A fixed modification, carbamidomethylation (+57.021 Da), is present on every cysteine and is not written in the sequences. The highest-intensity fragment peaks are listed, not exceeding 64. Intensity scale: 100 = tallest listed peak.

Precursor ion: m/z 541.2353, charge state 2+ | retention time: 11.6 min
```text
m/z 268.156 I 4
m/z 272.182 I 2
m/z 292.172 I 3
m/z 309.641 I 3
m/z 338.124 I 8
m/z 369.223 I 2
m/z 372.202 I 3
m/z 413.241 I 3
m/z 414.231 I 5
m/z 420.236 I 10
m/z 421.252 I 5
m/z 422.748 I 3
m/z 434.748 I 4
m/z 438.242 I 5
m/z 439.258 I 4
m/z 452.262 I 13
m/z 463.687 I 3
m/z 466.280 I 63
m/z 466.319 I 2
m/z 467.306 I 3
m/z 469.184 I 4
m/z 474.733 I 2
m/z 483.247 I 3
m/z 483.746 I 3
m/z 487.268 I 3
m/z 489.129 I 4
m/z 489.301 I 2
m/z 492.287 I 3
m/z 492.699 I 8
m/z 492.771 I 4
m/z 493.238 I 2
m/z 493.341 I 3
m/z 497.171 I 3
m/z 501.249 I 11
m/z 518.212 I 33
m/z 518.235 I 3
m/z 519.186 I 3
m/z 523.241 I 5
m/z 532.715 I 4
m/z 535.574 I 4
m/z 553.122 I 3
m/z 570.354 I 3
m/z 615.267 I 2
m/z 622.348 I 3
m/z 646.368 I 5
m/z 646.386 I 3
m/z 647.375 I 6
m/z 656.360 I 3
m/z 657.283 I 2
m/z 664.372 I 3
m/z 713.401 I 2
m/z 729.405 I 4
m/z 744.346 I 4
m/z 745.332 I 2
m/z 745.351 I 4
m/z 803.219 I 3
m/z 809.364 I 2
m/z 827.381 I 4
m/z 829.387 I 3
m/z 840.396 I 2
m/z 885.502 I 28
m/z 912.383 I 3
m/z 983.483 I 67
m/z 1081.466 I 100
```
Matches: {"RT[Phospho]PT[Phospho]PPPR": "confident, 99%"}
Modified residues: phosphorylation on T2 and phosphorylation on T4
Theoretical neutral mass: 1080.4519 Da
Cleavages seen: 3 of 7
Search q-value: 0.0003
Precursor neutral mass: 1080.456 Da
Stretches of unproven order: R1-T2, P3-T4, P6-R8
Fragment annotation: 369.223 [y3]; 466.280 [y4]; 744.346 [y6]; 338.124 [b2]; 646.368 [y6-H3PO4]; 827.381 [y7-H3PO4]; 518.212 [b4-H3PO4]; 615.267 [b5-H3PO4]; 809.364 [b7-H3PO4]; 532.715 [prec-NH3²⁺]; 1081.466 [prec]

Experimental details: The material is from Homo sapiens. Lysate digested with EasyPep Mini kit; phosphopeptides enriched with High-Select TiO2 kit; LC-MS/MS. Experimental condition: strain: HEK293T; material: cell lysate; extract: TiO2 phosphopeptide enrichment. Digestion was done with trypsin.